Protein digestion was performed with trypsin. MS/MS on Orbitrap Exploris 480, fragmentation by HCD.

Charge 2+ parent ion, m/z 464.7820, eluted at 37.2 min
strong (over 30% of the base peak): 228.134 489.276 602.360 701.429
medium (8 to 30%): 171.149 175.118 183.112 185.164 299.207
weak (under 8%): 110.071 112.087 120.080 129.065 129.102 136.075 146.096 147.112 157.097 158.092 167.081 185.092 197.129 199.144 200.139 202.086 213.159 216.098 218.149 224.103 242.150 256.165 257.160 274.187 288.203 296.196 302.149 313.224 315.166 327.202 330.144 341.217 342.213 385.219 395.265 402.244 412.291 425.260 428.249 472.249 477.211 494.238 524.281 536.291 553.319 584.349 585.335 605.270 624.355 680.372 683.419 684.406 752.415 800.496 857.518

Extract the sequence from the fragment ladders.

Taking the precursor at m/z 464.7820 with its charge of 2+, we get a neutral mass of 927.549 Da.

y series from the C-terminal end, starting value H2O + H+ (19.018):
y1 175.118: +156.100 = R
y2 274.187: +99.069 = V
y3 402.244: +128.057 = Q
y4 489.276: +87.032 = S
y5 602.360: +113.084 = L/I
y6 701.429: +99.069 = V
y7 800.496: +99.067 = V
y8 857.518: +57.022 = G
From the final y ion to the whole peptide (MH+): 71.04 = A

The b series is read from the N-terminus and starts from a proton (1.007):
b(n) 129.065: +128.058 = a gap that could be Q, or A + G
b(n) 228.134: +99.069 = V
b(n) 327.202: +99.068 = V

The peptide AGVVLSQVR is the match, with a theoretical mass of 927.550 Da. The ladders do not distinguish L from I.

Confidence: 0.99
Peak annotations: 602.36 is y5, 701.43 is y6, 489.28 is y4, 228.13 is b3, 175.12 is y1, 171.15 is int. VV-CO, 185.16 is int. VL-CO, 299.21 is a4, 129.10 is int. GV-CO, 327.20 is b4, 129.07 is b2, 402.24 is y3, 199.14 is int. VV, 857.52 is y8, 200.14 is a3, 213.16 is int. VL, 800.50 is y7, 257.16 is y2-NH3, 274.19 is y2, 584.35 is y5-H2O, 256.17 is int. GVV, 157.10 is int. GV, 216.10 is int. SQ, 585.34 is y5-NH3, 472.25 is y4-NH3, 158.09 is y1-NH3, 428.25 is int. VLSQ, 684.41 is y6-NH3, 342.21 is y6-H2O^2, 683.42 is y6-H2O, 315.17 is int. SQV, 385.22 is y3-NH3, 112.09 is immonium R-NH3